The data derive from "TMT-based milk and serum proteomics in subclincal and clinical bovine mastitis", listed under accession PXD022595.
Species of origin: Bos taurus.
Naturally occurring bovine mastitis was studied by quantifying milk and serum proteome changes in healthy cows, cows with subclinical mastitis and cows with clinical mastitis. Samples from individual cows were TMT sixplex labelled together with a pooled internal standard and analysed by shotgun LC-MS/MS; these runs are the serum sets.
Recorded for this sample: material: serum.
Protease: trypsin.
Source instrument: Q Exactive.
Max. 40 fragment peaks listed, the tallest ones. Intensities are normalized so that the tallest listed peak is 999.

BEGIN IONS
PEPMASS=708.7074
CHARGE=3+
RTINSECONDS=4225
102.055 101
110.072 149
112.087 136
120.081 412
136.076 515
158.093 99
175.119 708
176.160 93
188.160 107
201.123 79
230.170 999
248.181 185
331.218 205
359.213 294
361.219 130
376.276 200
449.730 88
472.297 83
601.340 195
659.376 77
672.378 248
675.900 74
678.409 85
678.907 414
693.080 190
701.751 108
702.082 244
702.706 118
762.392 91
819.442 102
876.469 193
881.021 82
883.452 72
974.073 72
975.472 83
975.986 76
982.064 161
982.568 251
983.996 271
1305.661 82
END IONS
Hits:
  [TMT6plex]-EIEAFGYSSSEYK[TMT6plex]R (prob. 0.99)
Theoretical neutral mass: 2123.0941 Da; Explained intensity: 60%; Bonds covered: 7 of 13; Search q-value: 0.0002; Protein: Complement component 5 (C5, A0A0F6QMJ3); Taxon: Bos taurus; Observed mass: 2123.100 Da; Residues the ladder does not order: Y7-K13
Peak assignments: y1 175.119, y9 1305.661, y11 2+ 762.392, y13 2+ 883.452, b1 359.213, b2 472.297, b3 601.340, b4 672.378, b5 819.442, b6 876.469, y1-NH3 158.093, y3-NH3 678.409, a1 331.218, precursor-H2O 3+ 702.706, immonium E 102.055, immonium R-NH3 112.087, immonium F 120.081, immonium Y 136.076, whole tag 230.170